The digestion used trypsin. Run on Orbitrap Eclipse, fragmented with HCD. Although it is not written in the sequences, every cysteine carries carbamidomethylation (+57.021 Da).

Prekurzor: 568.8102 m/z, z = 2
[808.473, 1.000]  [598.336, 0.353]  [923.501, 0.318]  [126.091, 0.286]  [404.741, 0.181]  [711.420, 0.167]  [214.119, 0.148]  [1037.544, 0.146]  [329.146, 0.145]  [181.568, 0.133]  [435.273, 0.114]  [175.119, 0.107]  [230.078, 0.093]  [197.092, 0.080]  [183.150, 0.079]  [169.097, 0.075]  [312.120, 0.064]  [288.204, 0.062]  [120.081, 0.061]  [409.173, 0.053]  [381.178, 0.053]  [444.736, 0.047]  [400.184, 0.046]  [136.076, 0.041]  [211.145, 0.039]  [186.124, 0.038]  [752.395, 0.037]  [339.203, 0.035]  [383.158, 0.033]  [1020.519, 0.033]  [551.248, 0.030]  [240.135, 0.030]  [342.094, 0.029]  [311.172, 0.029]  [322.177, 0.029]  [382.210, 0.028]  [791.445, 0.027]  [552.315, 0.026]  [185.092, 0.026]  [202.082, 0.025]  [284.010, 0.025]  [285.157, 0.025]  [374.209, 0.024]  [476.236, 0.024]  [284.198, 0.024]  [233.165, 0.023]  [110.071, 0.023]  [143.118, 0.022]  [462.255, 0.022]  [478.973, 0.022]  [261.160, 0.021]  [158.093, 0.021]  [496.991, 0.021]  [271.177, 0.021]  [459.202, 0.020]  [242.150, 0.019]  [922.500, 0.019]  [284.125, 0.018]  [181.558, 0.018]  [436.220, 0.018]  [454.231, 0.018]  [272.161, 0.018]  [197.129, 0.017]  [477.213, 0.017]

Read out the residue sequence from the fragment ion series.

Neutral precursor mass: 1135.606 Da, from m/z 568.8102 at charge 2+.

y ladder as read from the C-terminus, with water plus a proton (19.018) as the base:
y1 175.119: +156.101 = R
y2 288.204: +113.085 = L/I
y3 435.273: +147.069 = F
y4 598.336: +163.063 = Y
y5 711.420: +113.084 = L/I
y6 808.473: +97.053 = P
y7 923.501: +115.028 = D
y8 1037.544: +114.043 = N
MH+ exceeds the last y ion by 99.07, corresponding to V

b ladder from the N-terminus, baseline proton = 1.007:
b2 214.119: +213.112 = a gap that could be G + R, or N + V
b3 329.146: +115.027 = D

VNDPIYFLR matches; calculated mass 1135.603 Da. Caveat: nothing in these steps tells L from I.

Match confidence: confident
Peak assignments:
| m/z | ion |
|---|---|
| 175.119 | y1 |
| 288.204 | y2 |
| 435.273 | y3 |
| 598.336 | y4 |
| 711.420 | y5 |
| 808.473 | y6 |
| 404.741 | y6^2 |
| 923.501 | y7 |
| 462.255 | y7^2 |
| 1037.544 | y8 |
| 214.119 | b2 |
| 329.146 | b3 |
| 158.093 | y1-NH3 |
| 271.177 | y2-NH3 |
| 791.445 | y6-NH3 |
| 1020.519 | y8-NH3 |
| 197.092 | b2-NH3 |
| 312.120 | b3-NH3 |
| 409.173 | b4-NH3 |
| 186.124 | a2 |
| 183.150 | int. PI-CO |
| 202.082 | int. ND-CO |
| 211.145 | int. PI |
| 230.078 | int. ND |
| 233.165 | int. FL-CO |
| 261.160 | int. FL |
| 374.209 | int. PIY |
| 120.081 | F immonium |
| 136.076 | Y immonium |